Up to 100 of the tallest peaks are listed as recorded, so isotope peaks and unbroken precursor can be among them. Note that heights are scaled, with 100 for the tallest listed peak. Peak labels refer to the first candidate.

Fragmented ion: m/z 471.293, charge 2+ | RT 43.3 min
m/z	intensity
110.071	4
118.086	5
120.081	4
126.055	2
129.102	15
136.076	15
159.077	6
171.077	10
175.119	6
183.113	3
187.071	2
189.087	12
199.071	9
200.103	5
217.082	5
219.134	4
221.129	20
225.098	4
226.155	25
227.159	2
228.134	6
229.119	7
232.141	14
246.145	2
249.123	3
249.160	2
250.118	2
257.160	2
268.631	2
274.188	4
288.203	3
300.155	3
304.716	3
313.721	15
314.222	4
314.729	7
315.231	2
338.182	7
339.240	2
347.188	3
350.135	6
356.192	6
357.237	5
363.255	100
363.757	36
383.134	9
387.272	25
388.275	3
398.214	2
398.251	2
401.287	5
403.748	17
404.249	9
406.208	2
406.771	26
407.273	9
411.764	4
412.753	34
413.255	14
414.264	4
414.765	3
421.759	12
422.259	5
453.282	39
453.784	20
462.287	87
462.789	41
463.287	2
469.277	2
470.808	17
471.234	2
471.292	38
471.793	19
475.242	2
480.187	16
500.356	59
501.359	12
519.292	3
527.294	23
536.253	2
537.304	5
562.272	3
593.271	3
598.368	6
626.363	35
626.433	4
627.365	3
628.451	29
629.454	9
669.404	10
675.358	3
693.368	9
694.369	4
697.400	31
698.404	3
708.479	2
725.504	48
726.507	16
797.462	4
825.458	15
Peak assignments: 118.086 [y1], 274.188 [y2], 387.272 [y3], 500.356 [y4], 628.451 [y5], 314.729 [y5²⁺], 725.504 [y6], 363.255 [y6²⁺], 406.771 [y7²⁺], 217.082 [b2], 412.753 [b7²⁺], 257.160 [y2-NH3], 708.479 [y6-NH3], 199.071 [b2-H2O], 537.304 [b5-H2O], 403.748 [b7-H2O²⁺], 189.087 [a2], 462.287 [prec-H2O²⁺], 471.292 [prec²⁺], 226.155 [internal PK], 339.240 [internal PKI], 227.159 [internal PK iso1], 315.231 [y5²⁺ iso1], 363.757 [y6²⁺ iso1], 388.275 [y3 iso1], 404.249 [b7-H2O²⁺ iso1], 407.273 [y7²⁺ iso1], 413.255 [b7²⁺ iso1], 462.789 [prec-H2O²⁺ iso1], 463.287 [prec-H2O²⁺ iso2], 471.793 [prec²⁺ iso1], 501.359 [y4 iso1], 629.454 [y5 iso1], 726.507 [y6 iso1]
Match: ESPKILRV - almost certain
Theoretical neutral mass: 940.5706 Da; Intensity explained: 59%; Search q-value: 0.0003; Species: Homo sapiens

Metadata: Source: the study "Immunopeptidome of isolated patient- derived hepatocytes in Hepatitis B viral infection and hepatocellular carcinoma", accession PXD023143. Sampled organism(s): Homo sapiens. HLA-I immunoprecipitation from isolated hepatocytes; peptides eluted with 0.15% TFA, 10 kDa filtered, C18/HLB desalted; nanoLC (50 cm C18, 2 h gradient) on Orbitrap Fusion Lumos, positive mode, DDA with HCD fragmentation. Sample details: extract: HLA-I bound peptides (immunoprecipitation). Digestion protocol: none (no protease). Precursors were fragmented using HCD; instrument: Orbitrap Fusion Lumos.